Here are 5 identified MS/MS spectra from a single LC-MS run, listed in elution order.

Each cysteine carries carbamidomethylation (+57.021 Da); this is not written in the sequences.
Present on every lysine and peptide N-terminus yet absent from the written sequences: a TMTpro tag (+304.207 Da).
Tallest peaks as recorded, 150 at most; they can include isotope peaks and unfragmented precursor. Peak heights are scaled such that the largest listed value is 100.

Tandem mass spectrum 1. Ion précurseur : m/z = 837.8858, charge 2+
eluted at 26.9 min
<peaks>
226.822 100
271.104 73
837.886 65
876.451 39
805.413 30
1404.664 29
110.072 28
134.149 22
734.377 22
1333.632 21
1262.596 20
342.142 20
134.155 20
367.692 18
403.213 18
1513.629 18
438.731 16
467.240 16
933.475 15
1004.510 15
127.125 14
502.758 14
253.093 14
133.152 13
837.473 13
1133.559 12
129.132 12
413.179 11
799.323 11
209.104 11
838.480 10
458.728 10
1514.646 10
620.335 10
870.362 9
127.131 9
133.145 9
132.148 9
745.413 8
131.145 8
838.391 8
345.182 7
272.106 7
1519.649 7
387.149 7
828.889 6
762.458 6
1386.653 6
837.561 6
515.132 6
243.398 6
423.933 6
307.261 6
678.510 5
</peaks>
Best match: GGSNNAAGAEEAAHD
Assignment confidence: 99%
Modified residues: only the fixed ones; Formula: C60[13C]7H104N20[15N]2O28; Precursor error: +0.3 ppm; Explained intensity: 67%; Protein: Highly similar to B. subtilis Jag protein (jag, Q6MGL4); Location: 172-186; Neutral mass: 1673.757 Da; Order not fixed by the main ion series: G1-N4, H14-D15
Fragment assignments:
* 271.10 = y2
* 342.14 = y3
* 413.18 = y4
* 799.32 = y8
* 870.36 = y9
* 620.34 = b4
* 734.38 = b5
* 805.41 = b6
* 876.45 = b7
* 933.48 = b8
* 1004.51 = b9
* 1133.56 = b10
* 1262.60 = b11
* 1333.63 = b12
* 1404.66 = b13
* 253.09 = y2-H2O
* 1386.65 = b13-H2O
* 828.89 = precursor-H2O²⁺
* 837.89 = precursor²⁺
* 209.10 = int. AH
* 387.15 = int. GAEE
* 110.07 = imm(H)
* 127.13 = tag reporter
* 127.13 = tag reporter
* 129.13 = tag reporter
* 131.15 = tag reporter
* 132.15 = tag reporter
* 133.15 = tag reporter
* 133.15 = tag reporter
* 134.15 = tag reporter
* 134.16 = tag reporter
* 272.11 = y2 isotope
* 838.39 = precursor²⁺ isotope

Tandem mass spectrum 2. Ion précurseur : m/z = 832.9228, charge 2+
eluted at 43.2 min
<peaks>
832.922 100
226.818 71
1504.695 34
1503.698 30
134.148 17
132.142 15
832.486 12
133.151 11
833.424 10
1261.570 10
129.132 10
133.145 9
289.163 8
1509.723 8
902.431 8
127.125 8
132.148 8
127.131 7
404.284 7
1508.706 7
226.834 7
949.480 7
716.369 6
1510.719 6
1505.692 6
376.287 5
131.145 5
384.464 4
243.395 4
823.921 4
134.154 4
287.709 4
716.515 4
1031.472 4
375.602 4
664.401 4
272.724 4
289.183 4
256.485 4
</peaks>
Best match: VTEEGELANENR
Assignment confidence: 90%
Modified residues: only the fixed ones; Formula: C62[13C]7H114N18[15N]2O27; Precursor error: -1.6 ppm; Explained intensity: 55%; Protein: Porin (Bd2365, Q6MKM3); Location: 347-358; Neutral mass: 1663.831 Da; Order not fixed by the main ion series: T2-E3, G5-E6, L7-E10, N11-R12
Fragment assignments:
* 289.16 = y2
* 716.37 = y6
* 902.43 = y8
* 1031.47 = y9
* 1261.57 = y11
* 404.28 = b1
* 949.48 = b6
* 376.29 = a1
* 823.92 = precursor-H2O²⁺
* 832.92 = precursor²⁺
* 127.13 = tag reporter
* 127.13 = tag reporter
* 129.13 = tag reporter
* 131.15 = tag reporter
* 132.14 = tag reporter
* 132.15 = tag reporter
* 133.15 = tag reporter
* 133.15 = tag reporter
* 134.15 = tag reporter
* 134.15 = tag reporter
* 833.42 = precursor²⁺ isotope

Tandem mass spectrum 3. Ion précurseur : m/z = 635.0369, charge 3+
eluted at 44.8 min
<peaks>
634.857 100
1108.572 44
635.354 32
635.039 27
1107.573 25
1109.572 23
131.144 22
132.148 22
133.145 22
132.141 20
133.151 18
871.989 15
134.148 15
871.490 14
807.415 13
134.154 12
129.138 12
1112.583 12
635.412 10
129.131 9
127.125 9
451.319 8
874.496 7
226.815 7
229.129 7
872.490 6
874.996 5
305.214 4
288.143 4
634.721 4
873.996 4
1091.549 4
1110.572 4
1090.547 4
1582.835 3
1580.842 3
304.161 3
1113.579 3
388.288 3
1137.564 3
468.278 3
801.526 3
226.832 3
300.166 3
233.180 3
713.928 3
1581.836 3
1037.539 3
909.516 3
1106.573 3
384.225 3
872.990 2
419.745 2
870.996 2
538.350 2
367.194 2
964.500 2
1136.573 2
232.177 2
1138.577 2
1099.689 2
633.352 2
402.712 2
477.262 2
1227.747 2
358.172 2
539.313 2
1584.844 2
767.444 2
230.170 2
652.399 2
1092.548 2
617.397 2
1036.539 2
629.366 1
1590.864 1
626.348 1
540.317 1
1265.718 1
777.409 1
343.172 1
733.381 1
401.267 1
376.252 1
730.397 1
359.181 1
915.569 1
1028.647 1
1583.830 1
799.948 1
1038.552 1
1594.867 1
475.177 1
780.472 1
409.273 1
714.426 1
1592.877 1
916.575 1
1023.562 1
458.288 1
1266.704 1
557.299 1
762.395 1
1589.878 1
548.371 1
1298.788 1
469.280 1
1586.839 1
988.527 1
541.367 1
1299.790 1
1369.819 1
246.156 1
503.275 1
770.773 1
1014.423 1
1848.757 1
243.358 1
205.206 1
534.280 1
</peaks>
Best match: GDGAAGAALNPKPR
Assignment confidence: 90%
Modified residues: only the fixed ones; Formula: C70[13C]14H141N21[15N]4O24; Precursor error: -2.3 ppm; Explained intensity: 32%; Protein: Cytochrome c domain-containing protein (Bd0284, Q6MR17); Location: 95-108; Neutral mass: 1902.089 Da; Order not fixed by the main ion series: G1-D2, P11-R14
Fragment assignments:
* 801.53 = y4
* 401.27 = y4²⁺
* 915.57 = y5
* 458.29 = y5²⁺
* 1028.65 = y6
* 1099.69 = y7
* 1227.75 = y9
* 1298.79 = y10
* 1369.82 = y11
* 713.93 = y12²⁺
* 477.26 = b2
* 534.28 = b3
* 733.38 = b6
* 988.53 = b9
* 629.37 = precursor-NH3³⁺
* 635.04 = precursor³⁺
* 305.21 = cleaved tag
* 127.13 = tag reporter
* 129.13 = tag reporter
* 129.14 = tag reporter
* 131.14 = tag reporter
* 132.14 = tag reporter
* 132.15 = tag reporter
* 133.15 = tag reporter
* 133.15 = tag reporter
* 134.15 = tag reporter
* 134.15 = tag reporter
* 714.43 = y12²⁺ isotope
* 916.58 = y5 isotope
* 1299.79 = y10 isotope

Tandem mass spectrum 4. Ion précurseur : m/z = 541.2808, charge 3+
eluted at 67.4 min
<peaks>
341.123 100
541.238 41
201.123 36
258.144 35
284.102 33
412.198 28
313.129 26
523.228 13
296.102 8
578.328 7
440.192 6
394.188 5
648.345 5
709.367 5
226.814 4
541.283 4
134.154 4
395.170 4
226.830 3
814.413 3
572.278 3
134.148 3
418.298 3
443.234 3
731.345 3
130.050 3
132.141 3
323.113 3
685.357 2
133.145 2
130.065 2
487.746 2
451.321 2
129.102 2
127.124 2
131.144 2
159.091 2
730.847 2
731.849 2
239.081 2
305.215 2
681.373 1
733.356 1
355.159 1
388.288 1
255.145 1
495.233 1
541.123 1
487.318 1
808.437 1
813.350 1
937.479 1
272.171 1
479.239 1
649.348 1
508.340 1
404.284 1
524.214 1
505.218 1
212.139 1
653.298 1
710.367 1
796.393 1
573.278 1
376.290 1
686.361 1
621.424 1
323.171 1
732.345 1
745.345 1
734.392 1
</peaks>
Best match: LCMVEIEGNPR
Assignment confidence: 90%
Modified residues: only the fixed ones; Formula: C62[13C]7H117N17[15N]2O21S2; Precursor error: -5.1 ppm; Explained intensity: 12%; Protein: NADH dehydrogenase I chain G (nuoG, Q6MIR8); Location: 25-35; Neutral mass: 1620.821 Da; Order not fixed by the main ion series: G8-N9, P10-R11
Fragment assignments:
* 272.17 = y2
* 443.23 = y4
* 572.28 = y5
* 685.36 = y6
* 418.30 = b1
* 578.33 = b2
* 709.37 = b3
* 808.44 = b4
* 937.48 = b5
* 255.15 = y2-NH3
* 796.39 = y7-H2O
* 681.37 = a3
* 541.28 = precursor³⁺
* 305.22 = cleaved tag
* 127.12 = tag reporter
* 131.14 = tag reporter
* 132.14 = tag reporter
* 133.15 = tag reporter
* 134.15 = tag reporter
* 134.15 = tag reporter
* 573.28 = y5 isotope
* 686.36 = y6 isotope
* 710.37 = b3 isotope

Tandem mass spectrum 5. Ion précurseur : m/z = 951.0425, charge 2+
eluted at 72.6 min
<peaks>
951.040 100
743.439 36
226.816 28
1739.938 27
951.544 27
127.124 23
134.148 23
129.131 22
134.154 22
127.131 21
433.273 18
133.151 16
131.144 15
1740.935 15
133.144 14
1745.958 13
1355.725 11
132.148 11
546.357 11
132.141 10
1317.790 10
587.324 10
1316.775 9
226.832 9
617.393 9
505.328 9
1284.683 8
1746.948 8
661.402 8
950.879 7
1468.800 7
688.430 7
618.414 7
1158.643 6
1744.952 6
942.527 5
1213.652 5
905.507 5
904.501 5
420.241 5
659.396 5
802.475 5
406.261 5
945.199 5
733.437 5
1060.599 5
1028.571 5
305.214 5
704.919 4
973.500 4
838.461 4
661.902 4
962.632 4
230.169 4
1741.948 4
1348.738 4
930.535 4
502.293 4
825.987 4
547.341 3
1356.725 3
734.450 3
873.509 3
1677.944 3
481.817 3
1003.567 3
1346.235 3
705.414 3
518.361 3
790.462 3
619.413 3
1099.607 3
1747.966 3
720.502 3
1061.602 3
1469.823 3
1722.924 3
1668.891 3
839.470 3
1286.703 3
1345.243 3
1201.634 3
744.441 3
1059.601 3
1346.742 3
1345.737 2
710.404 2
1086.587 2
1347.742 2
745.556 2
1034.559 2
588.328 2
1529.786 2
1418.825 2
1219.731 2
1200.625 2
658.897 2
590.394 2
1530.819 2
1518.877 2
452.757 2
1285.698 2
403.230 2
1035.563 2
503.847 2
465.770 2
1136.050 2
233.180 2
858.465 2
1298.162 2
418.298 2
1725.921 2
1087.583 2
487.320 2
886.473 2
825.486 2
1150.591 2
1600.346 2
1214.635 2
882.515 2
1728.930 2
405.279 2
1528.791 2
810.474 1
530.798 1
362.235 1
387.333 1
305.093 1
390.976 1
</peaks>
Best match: QIAANAGLDGAIVLDR
Assignment confidence: 99%
Modified residues: only the fixed ones; Formula: C76[13C]7H142N22[15N]2O26; Precursor error: +0.1 ppm; Explained intensity: 56%; Protein: Chaperonin GroEL (groEL, Q6MRI1); Location: 451-466; Neutral mass: 1900.070 Da; Order not fixed by the main ion series: G10-A11, L14-R16
Fragment assignments:
* 403.23 = y3
* 502.29 = y4
* 743.44 = y7
* 858.47 = y8
* 1028.57 = y10
* 1099.61 = y11
* 1213.65 = y12
* 1284.68 = y13
* 1355.73 = y14
* 1468.80 = y15
* 433.27 = b1
* 546.36 = b2
* 617.39 = b3
* 688.43 = b4
* 802.48 = b5
* 873.51 = b6
* 930.54 = b7
* 1158.64 = b9
* 1286.70 = b11
* 405.28 = a1
* 518.36 = a2
* 942.53 = precursor-NH3²⁺
* 951.04 = precursor²⁺
* 305.21 = cleaved tag
* 127.12 = tag reporter
* 127.13 = tag reporter
* 129.13 = tag reporter
* 131.14 = tag reporter
* 132.14 = tag reporter
* 132.15 = tag reporter
* 133.14 = tag reporter
* 133.15 = tag reporter
* 134.15 = tag reporter
* 134.15 = tag reporter
* 744.44 = y7 isotope
* 951.54 = precursor²⁺ isotope
* 1356.73 = y14 isotope

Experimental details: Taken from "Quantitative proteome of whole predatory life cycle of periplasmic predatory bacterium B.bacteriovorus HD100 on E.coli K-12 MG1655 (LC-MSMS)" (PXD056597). Sampled organism(s): Bdellovibrio bacteriovorus HD100. Sample details: strain: HD100 and K-12 MG1655; material: cell pellet; genotype: wild type; medium: Ca/HEPES buffer. Protein digestion was performed with trypsin. The peptides were measured on Orbitrap Fusion Lumos.